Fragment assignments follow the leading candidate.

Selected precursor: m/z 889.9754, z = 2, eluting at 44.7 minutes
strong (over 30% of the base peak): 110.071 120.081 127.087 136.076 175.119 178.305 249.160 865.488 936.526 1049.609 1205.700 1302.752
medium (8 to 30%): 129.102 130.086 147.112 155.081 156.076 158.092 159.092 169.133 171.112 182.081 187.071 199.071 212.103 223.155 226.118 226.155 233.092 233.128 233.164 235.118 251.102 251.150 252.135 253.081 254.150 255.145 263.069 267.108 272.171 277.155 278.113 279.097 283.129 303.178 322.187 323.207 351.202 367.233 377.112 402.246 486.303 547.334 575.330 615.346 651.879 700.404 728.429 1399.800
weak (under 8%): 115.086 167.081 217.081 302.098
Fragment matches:
- 175.119: y1
- 272.171: y2
- 486.303: y4
- 615.346: y5
- 728.429: y6
- 865.488: y7
- 936.526: y8
- 1049.609: y9
- 1205.700: y11
- 1302.752: y12
- 651.879: y12²⁺
- 1399.800: y13
- 700.404: y13²⁺
- 279.097: b2
- 158.092: y1-NH3
- 255.145: y2-NH3
- 251.102: a2
- 127.087: internal-PG-CO
- 155.081: internal-PG
- 199.071: internal-DT-H2O
- 217.081: internal-DT
- 223.155: internal-HL-CO
- 251.150: internal-HL
- 252.135: internal-PPG
- 254.150: internal-PGV
- 322.187: internal-LAH
- 351.202: internal-PPGV
- 367.233: internal-PGVL
- 575.330: internal-PGVLAH
- 110.071: Imm-H
- 136.076: Imm-Y
Proposed peptides:
  YDTPPGVLAHLETLPR (99%)
PTMs: none
Error: -0.0 ppm
Share of listed intensity explained: 64%
Backbone bonds with an ion: 12 of 15
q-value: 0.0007
Measured neutral mass: 1777.936 Da
Order taken from the database: Y1-D2, G6-V7, T13-L14

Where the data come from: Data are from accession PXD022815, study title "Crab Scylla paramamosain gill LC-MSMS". Sample origin: Scylla paramamosain. Enzyme: trypsin. MS instrument: Orbitrap Fusion Lumos | fragmentation: HCD.